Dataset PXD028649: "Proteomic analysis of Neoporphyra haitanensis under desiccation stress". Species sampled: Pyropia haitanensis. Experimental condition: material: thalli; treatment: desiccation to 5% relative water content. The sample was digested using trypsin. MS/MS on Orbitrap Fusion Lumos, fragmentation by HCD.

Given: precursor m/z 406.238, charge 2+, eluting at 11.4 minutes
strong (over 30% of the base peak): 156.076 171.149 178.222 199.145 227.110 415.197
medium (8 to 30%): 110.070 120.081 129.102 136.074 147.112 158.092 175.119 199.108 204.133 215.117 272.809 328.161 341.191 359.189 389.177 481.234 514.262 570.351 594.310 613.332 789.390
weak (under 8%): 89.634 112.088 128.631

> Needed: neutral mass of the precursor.
From (m/z − 1.00728) × 2 we get 810.461 Da.

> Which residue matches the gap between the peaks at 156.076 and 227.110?
The separation is 71.034, consistent with alanine (A) at residue mass 71.037.

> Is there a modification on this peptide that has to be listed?
No modification to report.

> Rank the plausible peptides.
VVVVSTAH 99%

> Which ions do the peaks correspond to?
156.076 y1+ | 227.110 y2+ | 328.161 y3+ | 415.197 y4+ | 514.262 y5+ | 613.332 y6+ | 199.145 b2+ | 171.149 a2+ | 359.189 int VSTA | 110.070 immonium H

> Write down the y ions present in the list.
y1, y2, y3, y4, y5 and y6.

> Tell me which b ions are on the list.
b2.

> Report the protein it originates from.
Uncharacterized protein (I4F81_009152, A0ACC3C9I3, Pyropia yezoensis), residues 481 to 488.